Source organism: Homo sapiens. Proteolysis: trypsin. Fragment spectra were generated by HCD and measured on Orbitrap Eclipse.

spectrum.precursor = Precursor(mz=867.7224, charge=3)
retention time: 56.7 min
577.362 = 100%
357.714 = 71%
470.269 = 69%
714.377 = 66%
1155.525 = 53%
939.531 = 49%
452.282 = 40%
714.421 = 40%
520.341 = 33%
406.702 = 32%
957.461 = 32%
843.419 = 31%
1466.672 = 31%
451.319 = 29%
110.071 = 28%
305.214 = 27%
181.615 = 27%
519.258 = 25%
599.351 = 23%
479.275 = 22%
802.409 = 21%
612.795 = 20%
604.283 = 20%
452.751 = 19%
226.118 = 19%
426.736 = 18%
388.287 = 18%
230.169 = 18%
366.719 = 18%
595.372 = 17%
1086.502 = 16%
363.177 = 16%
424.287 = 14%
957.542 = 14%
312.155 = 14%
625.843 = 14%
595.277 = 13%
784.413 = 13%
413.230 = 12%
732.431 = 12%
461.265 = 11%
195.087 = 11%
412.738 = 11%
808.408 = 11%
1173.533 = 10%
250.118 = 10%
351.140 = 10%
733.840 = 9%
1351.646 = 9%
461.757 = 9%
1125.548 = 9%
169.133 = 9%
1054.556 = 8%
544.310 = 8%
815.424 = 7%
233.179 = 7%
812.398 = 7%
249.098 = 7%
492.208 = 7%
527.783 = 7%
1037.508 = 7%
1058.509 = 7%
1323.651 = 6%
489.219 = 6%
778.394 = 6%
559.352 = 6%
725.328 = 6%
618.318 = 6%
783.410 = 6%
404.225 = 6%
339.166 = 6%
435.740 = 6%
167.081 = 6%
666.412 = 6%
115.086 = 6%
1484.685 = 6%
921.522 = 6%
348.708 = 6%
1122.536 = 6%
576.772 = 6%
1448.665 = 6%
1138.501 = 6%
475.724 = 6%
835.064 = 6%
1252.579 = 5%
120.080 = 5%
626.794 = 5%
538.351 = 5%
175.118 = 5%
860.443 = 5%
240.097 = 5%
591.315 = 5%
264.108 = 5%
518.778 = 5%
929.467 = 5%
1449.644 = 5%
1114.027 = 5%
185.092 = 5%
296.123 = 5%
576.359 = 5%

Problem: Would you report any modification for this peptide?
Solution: Yes, the peptide carries a TMTpro tag on the N-terminus, phosphorylation on S7, phosphorylation on S15 and a TMTpro tag on K16.

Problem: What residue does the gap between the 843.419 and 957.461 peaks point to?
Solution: They sit 114.042 apart, and that matches asparagine (N) (residue mass 114.043).

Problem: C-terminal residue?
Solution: K = lysine.

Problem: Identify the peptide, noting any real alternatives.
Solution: (+304.21)-FFDENES(+79.97)PVDPQHGS(+79.97)K(+304.21)
Conf.: near certain

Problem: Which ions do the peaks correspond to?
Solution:
ion	m/z
y3-H3PO4	577.362
y4-H3PO4 2+	357.714
y6-H3PO4 2+	470.269
b3	714.377
b7-H3PO4	1155.525
y6-H3PO4	939.531
b1	452.282
y4-H3PO4	714.421
y2-H3PO4	520.341
y4 2+	406.702
b5	957.461
b4	843.419
b10-H3PO4	1466.672
y1	451.319
imm. H	110.071
tag ion	305.214
y6 2+	519.258
b2	599.351
int PQ	226.118
b6	1086.502
int PQH	363.177
a1	424.287
int PVD	312.155
y9-H3PO4 2+	625.843
int HG	195.087
b9-H3PO4	1351.646
y7-H3PO4	1054.556
a4	815.424
y4	812.398
y7-H3PO4 2+	527.783
y6	1037.508
a6	1058.509
y2	618.318
y7 2+	576.772
precursor-H3PO4 3+	835.064
b8-H3PO4	1252.579
imm. F	120.080
a5	929.467

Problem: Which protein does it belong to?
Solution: Protein GOLM2 (GOLM2, Q6P4E1), residues 360 to 375.

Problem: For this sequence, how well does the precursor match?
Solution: Taking 867.7234 as the calculated m/z, the error equals -1.1 ppm.